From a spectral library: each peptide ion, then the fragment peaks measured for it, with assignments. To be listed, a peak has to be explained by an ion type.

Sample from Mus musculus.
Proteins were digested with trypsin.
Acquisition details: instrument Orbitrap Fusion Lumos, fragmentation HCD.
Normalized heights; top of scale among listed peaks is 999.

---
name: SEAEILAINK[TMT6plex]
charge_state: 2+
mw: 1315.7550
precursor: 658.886
mass_to_charge: [1100.6840, 1029.6508, 900.6078, 787.5239, 770.4982, 674.4400, 625.3198, 603.4031, 586.3764, 530.2460, 512.2354, 502.2512, 490.3190, 473.2926, 427.2553, 417.1619, 399.1515, 389.1671, 376.2761, 356.2184, 338.2078, 330.1298, 314.1713, 312.1193, 298.2127, 288.1192, 270.1086, 243.1339, 230.1703, 227.1755, 217.0820, 215.1392, 201.0870, 199.1806, 199.0714, 189.0870, 185.1284, 183.0764, 173.0921, 157.1335]
intensity: [21, 36, 161, 737, 41, 999, 27, 691, 27, 80, 74, 53, 891, 100, 31, 371, 119, 91, 335, 21, 26, 42, 140, 34, 38, 428, 93, 54, 375, 41, 493, 41, 310, 37, 42, 162, 31, 28, 43, 26]
ann: ["y8", "y7", "y6", "y5", "y5-NH3", "y4", "b6-H2O", "y3", "y3-NH3", "b5", "b5-H2O", "a5", "y2", "y2-NH3", "internal AEIL", "b4", "b4-H2O", "a4", "y1", "internal EIL", "internal EIL-H2O", "internal EAE", "internal AEI", "internal EAE-H2O", "internal ILA", "b3", "b3-H2O", "internal EI", "tag ion", "internal IL", "b2", "internal EI-CO", "internal EA", "internal IL-CO", "b2-H2O", "a2", "internal LA", "internal EA-H2O", "internal EA-CO", "internal LA-CO"]
Certainty: very high, 99%

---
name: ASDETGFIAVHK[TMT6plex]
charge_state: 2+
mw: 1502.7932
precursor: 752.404
mass_to_charge: [1101.6609, 1000.6132, 943.5920, 796.5237, 708.2836, 690.2725, 683.4400, 680.2888, 612.4030, 561.2163, 543.2050, 513.3348, 495.3240, 433.1564, 403.1461, 389.2187, 385.1356, 376.2758, 375.1512, 346.1245, 332.1970, 332.1090, 328.1141, 318.1813, 308.1716, 306.1449, 274.1034, 261.1597, 256.0929, 245.0767, 233.1648, 230.1701, 217.0818, 205.0971, 203.0662, 177.1021, 159.0764, 141.0657, 120.0808]
intensity: [82, 192, 86, 309, 48, 64, 652, 23, 364, 38, 47, 999, 48, 23, 53, 37, 49, 616, 26, 49, 25, 42, 47, 48, 24, 69, 84, 28, 114, 96, 28, 275, 27, 21, 46, 27, 28, 33, 86]
ann: ["y8", "y7", "y6", "y5", "b7", "b7-H2O", "y4", "a7", "y3", "b6", "b6-H2O", "y2", "y2-H2O", "internal SDET", "b4", "internal GFIA", "b4-H2O", "y1", "a4", "internal DET", "internal FIA", "internal SDE", "internal DET-H2O", "internal GFI", "internal AVH", "internal TGF", "b3", "internal FI", "b3-H2O", "internal DE", "internal FI-CO", "tag ion", "internal DE-CO", "internal GF", "internal SD", "internal GF-CO", "b2", "b2-H2O", "immonium F"]
Certainty: very high, 99%

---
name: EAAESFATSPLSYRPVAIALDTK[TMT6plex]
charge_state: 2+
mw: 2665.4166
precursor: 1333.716
mass_to_charge: [1774.0498, 1773.0472, 1757.0233, 1756.0243, 1545.8859, 1511.7206, 1510.7190, 1325.2120, 1295.7896, 1156.7130, 1133.6378, 960.5923, 931.0455, 930.5432, 889.5557, 887.0269, 776.4715, 705.4348, 635.2674, 617.2565, 592.3510, 477.3237, 470.1886, 401.1669, 383.1563, 376.2759, 298.1761, 288.1190, 272.1241, 270.1086, 268.1656, 230.1701, 201.0870, 173.0919, 120.0807]
intensity: [163, 85, 61, 40, 36, 71, 55, 580, 48, 242, 38, 91, 63, 49, 74, 71, 191, 118, 37, 43, 158, 999, 70, 41, 41, 216, 40, 71, 85, 58, 42, 454, 160, 55, 39]
ann: ["y14 isotope", "y14", "y14-NH3 isotope", "y14-NH3", "y12-NH3", "b14 isotope", "b14", "precursor-NH3^2", "y10-NH3", "y9", "y19^2", "y7", "y15^2 isotope", "y15^2", "y6", "y14^2", "y5", "y4", "b6", "b6-H2O", "y3", "y2", "b5-H2O", "b4", "b4-H2O", "y1", "internal SPL", "internal AES", "b3", "internal AES-H2O", "internal PVA", "tag ion", "b2", "a2", "immonium F"]
Certainty: very high, 99%

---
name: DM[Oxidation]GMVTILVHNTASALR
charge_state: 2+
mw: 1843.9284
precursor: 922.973
mass_to_charge: [1394.8065, 1295.7428, 1194.6946, 1081.6108, 968.5274, 869.4587, 852.4346, 732.3999, 715.3766, 633.2361, 618.3566, 587.2503, 517.3102, 451.1317, 446.2716, 435.2331, 423.1364, 389.1853, 387.1338, 336.1044, 328.2234, 320.0910, 302.0804, 263.0696, 256.0926, 252.1090, 237.1342, 201.1231, 199.0712, 175.1187]
intensity: [95, 360, 203, 510, 450, 659, 98, 265, 47, 60, 109, 47, 53, 140, 47, 74, 84, 56, 62, 71, 48, 999, 65, 336, 226, 71, 54, 57, 112, 223]
ann: ["y13", "y12", "y11", "y10", "y9", "y8", "y8-NH3", "y7", "y7-NH3", "b6-H2O", "y6", "b6-CH4SO", "y5", "b4", "y4", "y8^2", "a4", "internal GMVT", "b4-CH4SO", "internal M[Oxidation]GM", "internal TIL", "b3", "b3-H2O", "b2", "b3-CH4SO", "internal HN", "internal VH", "internal VT", "b2-CH4SO", "y1"]
Certainty: very high, 99%

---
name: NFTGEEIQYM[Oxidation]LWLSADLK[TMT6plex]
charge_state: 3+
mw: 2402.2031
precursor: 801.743
mass_to_charge: [1082.4884, 875.5402, 762.4563, 744.4434, 678.2743, 675.4244, 604.3873, 489.3603, 439.1648, 429.1985, 424.1891, 376.2759, 363.1663, 311.1059, 300.1699, 272.1759, 262.1186, 261.1259, 259.0930, 245.0921, 243.1341, 234.1237, 230.1701, 201.1234, 187.0711, 159.0916, 159.0763, 136.0757, 120.0807]
intensity: [53, 349, 800, 54, 82, 330, 459, 799, 60, 60, 76, 999, 94, 74, 70, 56, 167, 53, 68, 74, 82, 298, 547, 77, 75, 731, 56, 352, 305]
ann: ["b9", "y6", "y5", "y5-H2O", "b6", "y4", "y3", "y2", "internal QYM[Oxidation]", "internal GEEI", "internal YM[Oxidation]L", "y1", "b3", "internal YM[Oxidation]", "internal LW", "internal LW-CO", "b2", "internal M[Oxidation]L", "internal EE", "b2-NH3", "internal EI", "a2", "tag ion", "internal LS", "internal GE", "immonium W", "internal TG", "immonium Y", "immonium F"]
Certainty: high, 95%
Alternative assignments: NFTGEEIQYMLW[Oxidation]LSADLK[TMT6plex], very low, 5%

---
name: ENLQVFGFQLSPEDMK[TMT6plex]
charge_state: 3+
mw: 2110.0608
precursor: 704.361
mass_to_charge: [1048.5533, 935.4688, 918.4380, 917.4561, 848.4380, 788.3930, 771.3665, 770.3826, 751.3853, 733.3751, 731.3723, 714.3461, 622.3430, 584.3039, 567.2772, 566.2935, 507.3160, 485.2354, 480.2240, 467.2246, 424.7229, 376.2755, 357.1769, 356.1928, 352.1655, 342.1294, 340.1502, 339.1661, 333.1555, 329.1817, 276.1342, 244.0924, 242.1496, 230.1698, 228.1337, 227.1023, 227.0660, 226.0820, 205.0969, 200.1391, 199.1075, 177.1019, 120.0806]
intensity: [94, 311, 29, 37, 999, 54, 67, 34, 407, 95, 28, 32, 555, 73, 41, 74, 568, 67, 53, 115, 158, 374, 60, 69, 41, 123, 27, 159, 61, 27, 71, 149, 112, 178, 47, 92, 26, 105, 61, 43, 130, 89, 355]
ann: ["y7", "b8", "b8-NH3", "b8-H2O", "y5", "b7", "b7-NH3", "b7-H2O", "y4", "y4-H2O", "b6", "b6-NH3", "y3", "b5", "b5-NH3", "b5-H2O", "y2", "b4", "internal FGFQ", "b4-H2O", "y5^2", "y1", "b3", "internal NLQ", "internal FGF", "internal PED", "b3-NH3", "b3-H2O", "internal GFQ", "a3", "internal FQ", "b2", "internal LQ", "tag ion", "internal NL", "internal PE", "b2-NH3", "b2-H2O", "internal FG", "internal NL-CO", "internal PE-CO", "internal FG-CO", "immonium F"]
Certainty: very high, 99%